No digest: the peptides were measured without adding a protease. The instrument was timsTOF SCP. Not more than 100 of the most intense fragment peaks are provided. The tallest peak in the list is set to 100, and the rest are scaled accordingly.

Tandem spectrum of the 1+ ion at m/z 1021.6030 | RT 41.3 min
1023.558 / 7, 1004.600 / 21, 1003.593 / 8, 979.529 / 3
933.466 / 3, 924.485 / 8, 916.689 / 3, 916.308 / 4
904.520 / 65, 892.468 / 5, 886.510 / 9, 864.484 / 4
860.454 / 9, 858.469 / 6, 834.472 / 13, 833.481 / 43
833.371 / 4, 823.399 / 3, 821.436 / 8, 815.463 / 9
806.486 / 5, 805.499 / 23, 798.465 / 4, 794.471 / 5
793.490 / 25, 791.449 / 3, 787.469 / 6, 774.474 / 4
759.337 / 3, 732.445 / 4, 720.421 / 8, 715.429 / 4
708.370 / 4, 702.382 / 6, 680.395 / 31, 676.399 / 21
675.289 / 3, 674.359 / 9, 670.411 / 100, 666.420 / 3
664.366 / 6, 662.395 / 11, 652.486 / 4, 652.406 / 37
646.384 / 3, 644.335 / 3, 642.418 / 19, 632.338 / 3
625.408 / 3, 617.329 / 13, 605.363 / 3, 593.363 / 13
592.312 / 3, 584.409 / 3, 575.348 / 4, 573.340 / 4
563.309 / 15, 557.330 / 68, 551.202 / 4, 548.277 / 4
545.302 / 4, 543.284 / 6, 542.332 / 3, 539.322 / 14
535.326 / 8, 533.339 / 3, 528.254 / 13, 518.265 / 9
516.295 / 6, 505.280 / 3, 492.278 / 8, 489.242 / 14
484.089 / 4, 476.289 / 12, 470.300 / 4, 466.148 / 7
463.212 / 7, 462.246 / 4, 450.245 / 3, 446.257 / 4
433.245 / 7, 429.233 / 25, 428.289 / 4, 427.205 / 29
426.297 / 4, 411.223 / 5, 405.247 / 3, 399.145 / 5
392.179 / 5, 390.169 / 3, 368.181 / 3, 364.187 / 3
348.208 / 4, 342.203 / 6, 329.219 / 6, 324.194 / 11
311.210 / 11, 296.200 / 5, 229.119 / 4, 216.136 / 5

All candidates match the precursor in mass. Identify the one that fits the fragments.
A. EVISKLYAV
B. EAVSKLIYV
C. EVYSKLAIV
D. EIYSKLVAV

Selected: A, EVISKLYAV. The b and y ion matches total 10 for A, 1 for B, 6 for C and 2 for D.

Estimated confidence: confident
Assignments: 593.363 = y5, 680.395 = y6, 793.490 = y7, 229.119 = b2, 342.203 = b3, 429.233 = b4, 557.330 = b5, 670.411 = b6, 833.481 = b7, 904.520 = b8, 662.395 = y6-H2O, 411.223 = b4-H2O, 539.322 = b5-H2O, 652.406 = b6-H2O, 815.463 = b7-H2O, 886.510 = b8-H2O, 642.418 = a6, 1003.593 = precursor-H2O, 216.136 = internal SK, 311.210 = internal ISK-H2O, 329.219 = internal ISK, 405.247 = internal KLY, 428.289 = internal VISK, 476.289 = internal KLYA, 492.278 = internal SKLY, 834.472 = b7+i